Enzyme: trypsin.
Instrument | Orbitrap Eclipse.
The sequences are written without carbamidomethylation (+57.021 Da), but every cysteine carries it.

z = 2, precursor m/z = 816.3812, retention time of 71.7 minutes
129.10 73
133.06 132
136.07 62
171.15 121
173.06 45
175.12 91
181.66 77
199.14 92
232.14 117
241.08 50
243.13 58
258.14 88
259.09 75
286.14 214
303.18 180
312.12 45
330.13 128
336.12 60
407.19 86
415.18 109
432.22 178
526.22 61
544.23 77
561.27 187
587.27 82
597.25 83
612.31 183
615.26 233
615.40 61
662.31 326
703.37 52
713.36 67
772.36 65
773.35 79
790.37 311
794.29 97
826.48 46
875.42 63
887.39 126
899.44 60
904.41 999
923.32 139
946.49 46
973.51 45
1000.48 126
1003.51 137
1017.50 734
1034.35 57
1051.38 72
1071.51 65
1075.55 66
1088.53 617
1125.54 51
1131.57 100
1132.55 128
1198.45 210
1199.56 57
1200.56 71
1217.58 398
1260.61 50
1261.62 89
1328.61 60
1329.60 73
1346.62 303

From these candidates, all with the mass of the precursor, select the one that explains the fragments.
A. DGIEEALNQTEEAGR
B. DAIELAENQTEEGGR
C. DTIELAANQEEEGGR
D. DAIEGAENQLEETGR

Choose A, DGIEEALNQTEEAGR. b and y ions matched to peaks: 17 for A, 2 for B, 3 for C and 2 for D.

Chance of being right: 99%
Peak assignments: 173.06 -> b2 | 175.12 -> y1 | 232.14 -> y2 | 241.08 -> internal EE-H2O | 243.13 -> internal IE | 258.14 -> a3 | 259.09 -> internal EE | 286.14 -> b3 | 303.18 -> y3 | 312.12 -> internal EEA-H2O | 330.13 -> internal EEA | 415.18 -> b4 | 432.22 -> y4 | 526.22 -> b5-H2O | 544.23 -> b5 | 561.27 -> y5 | 587.27 -> a6 | 597.25 -> b6-H2O | 615.26 -> b6 | 662.31 -> y6 | 772.36 -> y7-H2O | 773.35 -> y7-NH3 | 790.37 -> y7 | 887.39 -> y8-NH3 | 904.41 -> y8 | 1017.50 -> y9 | 1088.53 -> y10 | 1199.56 -> y11-H2O | 1200.56 -> y11-H2O isotope | 1217.58 -> y11 | 1328.61 -> y12-H2O | 1329.60 -> y12-H2O isotope | 1346.62 -> y12